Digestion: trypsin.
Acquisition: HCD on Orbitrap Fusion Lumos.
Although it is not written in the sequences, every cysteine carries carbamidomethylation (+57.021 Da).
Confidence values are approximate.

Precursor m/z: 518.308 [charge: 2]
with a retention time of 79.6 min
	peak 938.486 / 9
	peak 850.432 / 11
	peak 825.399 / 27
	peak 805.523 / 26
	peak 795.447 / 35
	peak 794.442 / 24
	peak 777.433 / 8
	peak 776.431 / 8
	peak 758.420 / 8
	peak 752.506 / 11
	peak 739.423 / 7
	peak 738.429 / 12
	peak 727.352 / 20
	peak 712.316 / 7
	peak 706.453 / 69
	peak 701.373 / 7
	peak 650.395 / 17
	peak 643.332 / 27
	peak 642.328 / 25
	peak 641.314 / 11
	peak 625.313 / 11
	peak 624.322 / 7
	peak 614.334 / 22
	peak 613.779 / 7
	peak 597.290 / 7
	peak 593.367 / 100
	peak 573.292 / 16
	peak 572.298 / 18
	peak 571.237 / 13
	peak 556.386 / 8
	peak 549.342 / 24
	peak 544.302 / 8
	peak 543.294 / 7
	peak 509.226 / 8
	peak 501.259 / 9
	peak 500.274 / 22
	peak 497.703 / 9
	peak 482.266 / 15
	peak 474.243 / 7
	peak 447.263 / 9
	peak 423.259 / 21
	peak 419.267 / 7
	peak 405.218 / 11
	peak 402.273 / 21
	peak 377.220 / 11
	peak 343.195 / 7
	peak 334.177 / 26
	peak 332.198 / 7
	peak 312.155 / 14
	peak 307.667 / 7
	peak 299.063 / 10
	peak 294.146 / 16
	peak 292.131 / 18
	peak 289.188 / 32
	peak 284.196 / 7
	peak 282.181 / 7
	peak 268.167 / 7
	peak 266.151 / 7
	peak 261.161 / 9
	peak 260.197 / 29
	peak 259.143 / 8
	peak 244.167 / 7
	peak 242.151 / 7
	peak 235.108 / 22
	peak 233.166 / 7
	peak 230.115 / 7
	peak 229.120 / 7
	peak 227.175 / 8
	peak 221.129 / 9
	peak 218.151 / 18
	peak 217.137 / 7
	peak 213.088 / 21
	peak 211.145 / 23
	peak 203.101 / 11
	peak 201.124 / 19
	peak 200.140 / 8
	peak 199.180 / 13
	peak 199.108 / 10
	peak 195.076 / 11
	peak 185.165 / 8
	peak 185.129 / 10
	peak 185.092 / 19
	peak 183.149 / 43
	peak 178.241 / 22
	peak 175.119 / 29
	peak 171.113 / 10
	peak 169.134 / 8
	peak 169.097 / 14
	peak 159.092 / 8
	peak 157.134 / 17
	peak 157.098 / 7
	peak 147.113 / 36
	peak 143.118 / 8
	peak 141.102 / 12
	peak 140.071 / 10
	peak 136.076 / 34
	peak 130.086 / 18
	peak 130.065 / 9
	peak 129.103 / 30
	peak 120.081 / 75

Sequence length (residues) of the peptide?
It contains 9 residues.

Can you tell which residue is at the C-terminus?
K, lysine.

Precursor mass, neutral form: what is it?
Evaluating 2 × (m/z − 1.00728) gives 1034.601 Da.

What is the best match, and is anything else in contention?
ETVLGLYLK
Probability correct: 99%

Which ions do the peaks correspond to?
593.367 = y5, 706.453 = y6, 147.113 = y1, 136.076 = Imm-Y, 129.103 = y1-H2O, 260.197 = y2, 805.523 = y7, 334.177 = internal GLY, 500.274 = b5, 423.259 = y3, 213.088 = b2-H2O, 130.086 = y1-NH3, 482.266 = b5-H2O, 312.155 = b3-H2O, 203.101 = a2, 447.263 = internal LGLY, 758.420 = b7-H2O, 776.431 = b7, 284.196 = internal LGL